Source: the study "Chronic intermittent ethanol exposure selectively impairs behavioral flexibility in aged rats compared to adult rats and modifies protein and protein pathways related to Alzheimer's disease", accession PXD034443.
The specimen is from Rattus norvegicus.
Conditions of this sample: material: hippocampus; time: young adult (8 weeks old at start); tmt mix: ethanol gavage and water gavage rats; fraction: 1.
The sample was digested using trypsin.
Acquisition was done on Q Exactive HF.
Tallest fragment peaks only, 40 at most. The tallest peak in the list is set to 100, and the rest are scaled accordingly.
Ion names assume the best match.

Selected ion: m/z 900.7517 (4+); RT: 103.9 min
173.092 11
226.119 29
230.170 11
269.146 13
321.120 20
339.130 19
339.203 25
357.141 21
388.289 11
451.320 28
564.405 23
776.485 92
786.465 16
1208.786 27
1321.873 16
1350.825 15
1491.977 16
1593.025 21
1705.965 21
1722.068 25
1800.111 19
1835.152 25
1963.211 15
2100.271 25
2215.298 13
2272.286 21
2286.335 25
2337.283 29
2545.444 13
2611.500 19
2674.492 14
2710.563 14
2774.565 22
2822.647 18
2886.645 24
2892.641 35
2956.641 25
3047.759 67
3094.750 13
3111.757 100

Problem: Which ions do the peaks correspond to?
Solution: 451.320: y1, 564.405: y2, 776.485: y4, 1208.786: y5, 1321.873: y6, 1491.977: y8, 1593.025: y9, 1722.068: y10, 1835.152: y11, 1963.211: y12, 2100.271: y13, 2215.298: y14, 2286.335: y15, 2774.565: y19, 2611.500: y18-CH4SO, 2710.563: y19-CH4SO, 3094.750: y22-H2O, 357.141: b4-H2O, 173.092: a2, 226.119: internal-PQ, 339.203: internal-LPQ

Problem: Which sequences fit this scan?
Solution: EASSLPQLVEM(ox)IADHQIETGLLK(tmtpro)PDLK(tmtpro), 0.90 or EASSLP(ox)QLVEMIADHQIETGLLK(tmtpro)PDLK(tmtpro), 0.05
Positional isomers that this scan does not fully resolve.

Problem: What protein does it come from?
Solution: Electrogenic sodium bicarbonate cotransporter 1 (Slc4a4, Q9JI66), residues 175 to 201.

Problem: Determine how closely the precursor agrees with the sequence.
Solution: From the calculated m/z, 900.7517, an error of 0.0 ppm follows.

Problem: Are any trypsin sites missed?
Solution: No.

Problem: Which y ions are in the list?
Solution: y1, y2, y4, y5, y6, y8, y9, y10, y11, y12, y13, y14, y15 and y19.